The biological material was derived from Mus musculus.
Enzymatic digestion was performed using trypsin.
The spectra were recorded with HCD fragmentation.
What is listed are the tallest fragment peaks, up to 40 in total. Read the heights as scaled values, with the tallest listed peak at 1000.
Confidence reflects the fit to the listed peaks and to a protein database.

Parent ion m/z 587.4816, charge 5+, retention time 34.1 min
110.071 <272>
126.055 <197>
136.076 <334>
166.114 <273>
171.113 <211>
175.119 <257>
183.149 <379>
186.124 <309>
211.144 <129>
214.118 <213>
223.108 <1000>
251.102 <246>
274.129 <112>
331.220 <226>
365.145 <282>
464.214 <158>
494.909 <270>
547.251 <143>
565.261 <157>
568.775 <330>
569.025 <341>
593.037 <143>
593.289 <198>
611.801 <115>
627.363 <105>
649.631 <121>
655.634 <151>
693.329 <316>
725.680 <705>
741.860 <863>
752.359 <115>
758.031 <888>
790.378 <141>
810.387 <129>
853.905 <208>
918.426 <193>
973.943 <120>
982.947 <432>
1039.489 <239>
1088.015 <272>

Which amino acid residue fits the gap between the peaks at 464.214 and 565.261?
Spacing 101.047 -> threonine (T), residue mass 101.048.

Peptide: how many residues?
Peptide length = 24 residues.

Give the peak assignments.
y(1) (175.119) | y(2) (331.220) | y(2)++ (166.114) | y(9)++ (611.801) | y(10)++ (693.329) | y(11)++ (741.860) | y(11)+++ (494.909) | y(12)++ (810.387) | y(13)++ (853.905) | y(14)++ (918.426) | y(15)++ (982.947) | y(15)+++ (655.634) | y(16)++ (1039.489) | y(17)++ (1088.015) | y(17)+++ (725.680) | y(18)+++ (758.031) | y(19)+++ (790.378) | b(2) (251.102) | b(3) (365.145) | b(4) (464.214) | b(5) (565.261) | y(15)-H2O++ (973.943) | b(5)-H2O (547.251) | a(2) (223.108) | PI-CO internal (183.149) | NV-CO internal (186.124) | PI internal (211.144) | NV internal (214.118) | immonium H (110.071) | immonium Y (136.076)

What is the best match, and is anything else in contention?
SYNVTPPPIEESHPYFHEIYSDRR, probability 99%

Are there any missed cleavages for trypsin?
The missed-cleavage count is 1, with no cut after R23.

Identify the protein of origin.
Bisphosphoglycerate mutase (Bpgm, P15327), residues 118 to 141.